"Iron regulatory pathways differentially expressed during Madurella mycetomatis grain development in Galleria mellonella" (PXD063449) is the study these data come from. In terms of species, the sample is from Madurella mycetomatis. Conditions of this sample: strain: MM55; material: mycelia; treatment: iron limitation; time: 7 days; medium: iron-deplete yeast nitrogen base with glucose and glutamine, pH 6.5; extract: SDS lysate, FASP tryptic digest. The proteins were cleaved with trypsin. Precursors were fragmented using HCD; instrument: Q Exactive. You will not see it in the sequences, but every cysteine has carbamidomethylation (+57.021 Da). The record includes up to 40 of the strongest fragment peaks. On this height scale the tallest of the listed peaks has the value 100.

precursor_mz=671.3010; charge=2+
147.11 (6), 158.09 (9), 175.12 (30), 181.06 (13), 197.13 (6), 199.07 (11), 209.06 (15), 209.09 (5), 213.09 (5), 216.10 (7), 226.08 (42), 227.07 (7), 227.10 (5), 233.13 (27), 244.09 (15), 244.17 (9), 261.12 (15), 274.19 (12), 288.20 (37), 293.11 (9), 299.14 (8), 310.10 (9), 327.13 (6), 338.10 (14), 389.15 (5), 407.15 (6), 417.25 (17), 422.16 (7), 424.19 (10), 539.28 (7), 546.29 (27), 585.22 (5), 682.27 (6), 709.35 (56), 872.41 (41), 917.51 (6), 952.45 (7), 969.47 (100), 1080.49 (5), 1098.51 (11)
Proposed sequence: ENEPYYEELR - confident, 99%
PTMs: none | Precursor mass error: -0.8 ppm | Explained intensity: 81% | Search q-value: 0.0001 | Protein: Thiamine pyrophosphokinase (MMYC01_205238, A0A175W1N1) | Position in protein: 311-320 | Organism: Madurella mycetomatis | Measured neutral mass: 1340.587 Da
Labelled peaks: 158.09: y1-NH3, 175.12: y1, 209.09: int(EP-H2O), 216.10: a2, 226.08: b2-H2O, 227.07: b2-NH3, 227.10: int(EP), 233.13: int(PY-CO), 244.09: b2, 261.12: int(PY), 288.20: y2, 293.11: int(YE), 299.14: int(YY-CO), 327.13: int(YY), 417.25: y3, 422.16: int(YEE), 424.19: int(PYY), 546.29: y4, 585.22: int(YYEE), 682.27: int(PYYEE), 709.35: y5, 872.41: y6, 952.45: y7-NH3, 969.47: y7, 1080.49: y8-H2O, 1098.51: y8